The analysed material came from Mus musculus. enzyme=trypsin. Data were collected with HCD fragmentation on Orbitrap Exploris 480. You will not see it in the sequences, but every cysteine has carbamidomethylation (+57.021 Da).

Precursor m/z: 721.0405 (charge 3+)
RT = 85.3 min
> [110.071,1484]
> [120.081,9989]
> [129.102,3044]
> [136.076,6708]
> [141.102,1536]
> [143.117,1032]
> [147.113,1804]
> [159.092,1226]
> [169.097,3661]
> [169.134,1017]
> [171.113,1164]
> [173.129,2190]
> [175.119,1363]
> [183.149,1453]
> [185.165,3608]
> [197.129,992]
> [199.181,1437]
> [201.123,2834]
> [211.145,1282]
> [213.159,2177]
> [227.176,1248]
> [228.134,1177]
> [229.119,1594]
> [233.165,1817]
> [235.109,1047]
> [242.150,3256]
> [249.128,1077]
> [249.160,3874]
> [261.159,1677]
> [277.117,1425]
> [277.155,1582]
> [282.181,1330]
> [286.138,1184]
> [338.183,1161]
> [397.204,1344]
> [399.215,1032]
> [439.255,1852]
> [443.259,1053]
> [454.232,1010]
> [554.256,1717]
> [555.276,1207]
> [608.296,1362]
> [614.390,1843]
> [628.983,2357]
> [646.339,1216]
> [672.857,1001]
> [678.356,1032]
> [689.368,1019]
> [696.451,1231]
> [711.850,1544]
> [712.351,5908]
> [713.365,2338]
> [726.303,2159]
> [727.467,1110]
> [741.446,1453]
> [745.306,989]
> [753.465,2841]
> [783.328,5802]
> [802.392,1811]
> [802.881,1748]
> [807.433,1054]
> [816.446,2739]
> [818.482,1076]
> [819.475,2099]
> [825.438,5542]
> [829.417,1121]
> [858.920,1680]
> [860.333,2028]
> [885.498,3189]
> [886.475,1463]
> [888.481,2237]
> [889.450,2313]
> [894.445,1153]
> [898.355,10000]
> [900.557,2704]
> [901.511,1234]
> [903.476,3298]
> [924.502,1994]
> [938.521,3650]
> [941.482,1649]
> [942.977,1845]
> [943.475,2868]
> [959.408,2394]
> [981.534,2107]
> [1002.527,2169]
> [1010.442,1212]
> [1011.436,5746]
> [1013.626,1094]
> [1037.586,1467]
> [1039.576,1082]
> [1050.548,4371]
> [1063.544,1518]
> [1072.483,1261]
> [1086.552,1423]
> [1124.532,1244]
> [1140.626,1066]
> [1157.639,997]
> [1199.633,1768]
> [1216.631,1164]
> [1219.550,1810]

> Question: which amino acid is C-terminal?
R, that is, arginine.

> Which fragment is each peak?
y1 +R (175.119) | y2 +Y (338.183) | y4 +SE (554.256) | y6 +GN[+0.9840] (726.303) | y7 +G (783.328) | y8 +D (898.355) | y9 +I (1011.436) | b2 +LV (213.159) | b9 (924.502) | b10 +I (1037.586) | a2 (185.165) | GDI internal (286.138) | PLLD internal (439.255) | immonium Y (136.076)

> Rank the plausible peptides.
- LVPLLDTGDIIIDGGN[+0.9840]SEYR | 98%